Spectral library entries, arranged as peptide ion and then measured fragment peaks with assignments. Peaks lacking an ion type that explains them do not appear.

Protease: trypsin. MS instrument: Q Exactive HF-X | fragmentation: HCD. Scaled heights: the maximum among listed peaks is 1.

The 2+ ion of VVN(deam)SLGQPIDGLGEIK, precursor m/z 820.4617
129.104	0.070 (y1-H2O);
147.115	0.086 (y1);
171.151	0.488 (a2);
186.090	0.126 (int GQ);
199.147	0.251 (b2);
260.200	0.088 (y2);
298.143	0.117 (int N(deam)SL-H2O);
299.176	0.064 (int LGQ);
316.154	0.080 (int N(deam)SL);
401.208	0.053 (b4);
415.225	0.066 (int VN(deam)SL);
446.266	0.104 (y4);
616.374	0.206 (y6);
681.362	0.049 (b7-H2O);
682.351	0.094 (b7-NH3);
699.376	0.090 (b7);
731.403	0.133 (y7);
770.924	0.087 (y15^2);
941.542	1.000 (y9);
1052.575	0.058 (y10-NH3);
1126.624	0.346 (y11);
1239.708	0.138 (y12);
1441.773	0.193 (y14)
Confidence in the match: 98%

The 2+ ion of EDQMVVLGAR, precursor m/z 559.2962
101.073	0.218 (imm. Q);
102.057	0.088 (a1);
104.054	0.078 (imm. M);
129.067	0.052 (int GA);
158.094	0.050 (y1-NH3);
175.121	0.252 (y1);
227.069	0.144 (b2-H2O);
244.096	0.147 (int DQ);
303.181	0.379 (y3);
355.129	0.701 (b3-H2O);
373.139	0.269 (b3);
416.267	0.475 (y4);
486.171	0.198 (b4-H2O);
504.181	0.053 (b4);
515.336	1.000 (y5);
585.240	0.097 (b5-H2O);
614.406	0.703 (y6);
745.448	0.427 (y7);
873.511	0.095 (y8)
Confidence in the match: 99%

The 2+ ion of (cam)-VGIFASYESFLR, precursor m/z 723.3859
120.082	0.135 (imm. F);
129.104	0.537 (a1);
136.077	0.112 (imm. Y);
175.121	0.070 (y1);
186.126	0.169 (a2);
214.121	1.000 (b2);
233.168	0.044 (int IF-CO);
261.160	0.039 (int IF);
299.213	0.052 (a3);
327.207	0.280 (b3);
474.277	0.062 (b4);
522.309	0.068 (y4);
814.417	0.084 (y6);
901.453	0.228 (y7);
972.489	0.264 (y8);
1119.560	0.435 (y9);
1232.649	0.103 (y10);
1289.670	0.149 (y11)
Confidence in the match: 85%